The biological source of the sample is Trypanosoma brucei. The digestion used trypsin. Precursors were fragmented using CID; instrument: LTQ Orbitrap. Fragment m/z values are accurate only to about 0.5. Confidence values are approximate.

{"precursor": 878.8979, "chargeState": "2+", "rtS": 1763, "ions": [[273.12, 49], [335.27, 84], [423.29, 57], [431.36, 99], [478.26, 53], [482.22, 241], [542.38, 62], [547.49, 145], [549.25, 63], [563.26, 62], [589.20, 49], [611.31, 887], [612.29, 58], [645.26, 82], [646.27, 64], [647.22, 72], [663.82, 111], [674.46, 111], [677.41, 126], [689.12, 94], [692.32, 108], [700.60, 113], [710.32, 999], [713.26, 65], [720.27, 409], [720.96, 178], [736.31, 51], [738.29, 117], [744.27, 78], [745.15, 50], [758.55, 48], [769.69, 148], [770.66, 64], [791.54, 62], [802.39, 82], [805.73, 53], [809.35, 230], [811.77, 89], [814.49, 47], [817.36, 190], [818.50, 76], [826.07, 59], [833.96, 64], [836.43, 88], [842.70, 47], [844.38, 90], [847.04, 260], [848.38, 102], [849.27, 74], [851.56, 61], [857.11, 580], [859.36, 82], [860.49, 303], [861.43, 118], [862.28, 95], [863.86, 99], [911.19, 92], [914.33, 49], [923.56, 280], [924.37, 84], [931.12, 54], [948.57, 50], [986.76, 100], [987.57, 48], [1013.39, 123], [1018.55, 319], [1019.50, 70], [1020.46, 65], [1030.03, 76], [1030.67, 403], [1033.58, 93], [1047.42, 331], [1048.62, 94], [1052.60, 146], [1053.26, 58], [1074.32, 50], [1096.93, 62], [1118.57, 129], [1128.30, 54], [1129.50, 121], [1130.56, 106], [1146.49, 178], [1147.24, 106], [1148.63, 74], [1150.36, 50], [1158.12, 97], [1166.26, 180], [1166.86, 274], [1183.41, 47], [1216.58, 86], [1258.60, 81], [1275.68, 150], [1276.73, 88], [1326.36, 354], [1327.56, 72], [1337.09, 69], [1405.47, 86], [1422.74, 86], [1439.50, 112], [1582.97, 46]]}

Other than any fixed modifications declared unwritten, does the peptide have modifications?
Yes, the peptide is modified: carbamidomethylation on C5, oxidation on M12 and carbamidomethylation on C13.

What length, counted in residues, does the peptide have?
It has 14 residues.

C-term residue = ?
Arginine, R.

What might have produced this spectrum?
1. FAVLC(+57.02)NENVVEM(+15.99)C(+57.02)R 0.99

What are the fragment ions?
y5 = 710.32 | y4 = 611.31 | y11^2 = 720.27 | y10 = 1326.36 | b9 = 1047.42 | y7 = 923.56 | y3 = 482.22 | y6 = 809.35 | b7-17 = 817.36 | b10 = 1146.49 | b11 = 1275.68 | y8 = 1052.60 | a6 = 677.41 | b10-17 = 1129.50 | y11 = 1439.50 | y10^2 = 663.82 | y5-18 = 692.32 | b10-17 iso1 = 1130.56 | b4 = 431.36 | b11 iso1 = 1276.73 | b12 = 1422.74 | y2 = 335.27 | y7 iso1 = 924.37 | b11-17 = 1258.60 | b7-17 iso1 = 818.50 | y9-18 = 1148.63 | a5 = 563.26 | y4 iso1 = 612.29 | b8 = 948.57

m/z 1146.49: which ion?
The annotation at m/z 1146.49 is b10, which stands for the first 10 residues (FAVLCNENVV), charge 1+.

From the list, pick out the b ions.
b4, b8, b9, b10, b11 and b12.